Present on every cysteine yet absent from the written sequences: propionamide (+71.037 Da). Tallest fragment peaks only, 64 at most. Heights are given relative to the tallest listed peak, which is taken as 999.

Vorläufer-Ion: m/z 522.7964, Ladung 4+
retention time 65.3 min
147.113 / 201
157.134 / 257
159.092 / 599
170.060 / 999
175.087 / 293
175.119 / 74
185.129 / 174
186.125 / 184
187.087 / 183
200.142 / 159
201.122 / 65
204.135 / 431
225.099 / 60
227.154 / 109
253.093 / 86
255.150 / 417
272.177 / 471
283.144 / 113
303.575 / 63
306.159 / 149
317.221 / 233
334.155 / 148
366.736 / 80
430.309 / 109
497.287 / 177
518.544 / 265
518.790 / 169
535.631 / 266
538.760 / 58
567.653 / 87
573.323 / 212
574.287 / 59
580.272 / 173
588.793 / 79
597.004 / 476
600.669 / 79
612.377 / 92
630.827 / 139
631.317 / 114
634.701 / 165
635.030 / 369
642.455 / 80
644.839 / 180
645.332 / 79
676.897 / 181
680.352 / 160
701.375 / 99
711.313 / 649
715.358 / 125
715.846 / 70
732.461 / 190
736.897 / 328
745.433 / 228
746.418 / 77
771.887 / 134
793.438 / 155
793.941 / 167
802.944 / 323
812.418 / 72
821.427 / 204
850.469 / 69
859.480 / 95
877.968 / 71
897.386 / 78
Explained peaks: 159.092 [imm. W] | 597.004 [y16+++] | 272.177 [a2] | 204.135 [y2] | 635.030 [y17+++ 13C] | 802.944 [y14++] | 535.631 [y14+++] | 518.544 [p-NH3++++] | 157.134 [int. LA-CO] | 317.221 [y3] | 745.433 [y13++] | 573.323 [y15+++] | 821.427 [b14-NH3++] | 147.113 [y1] | 186.125 [y2-H2O] | 676.897 [y12++] | 497.287 [y13+++] | 185.129 [int. LA] | 518.790 [p-NH3++++ 13C] | 793.941 [y14-H2O++] | 634.701 [y17+++] | 771.887 [b13-NH3++] | 430.309 [y4] | 859.480 [y15++] | 612.377 [y11++] | 253.093 [int. DH] | 642.455 [y6] | 877.968 [b15-NH3++] | 850.469 [y15-H2O++] | 225.099 [int. DH-CO]
Top candidate: WLAIDHENVRPDIVLLGK
Confidence in the match: almost certain
Modifications: none
Elemental formula: C96H154N26O26
Calculated mass: 2087.1528 Da
Precursor error: +1.8 ppm
Explained intensity: 53%
Cleavages seen: 12 of 17
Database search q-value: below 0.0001
Taxon: Bos taurus
Measured neutral mass: 2087.156 Da

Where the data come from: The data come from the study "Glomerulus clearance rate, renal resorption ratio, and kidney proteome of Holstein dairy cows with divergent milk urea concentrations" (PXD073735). Taxon: Bos taurus. Digestion was done with trypsin. What were the spectra measured on? Q Exactive HF.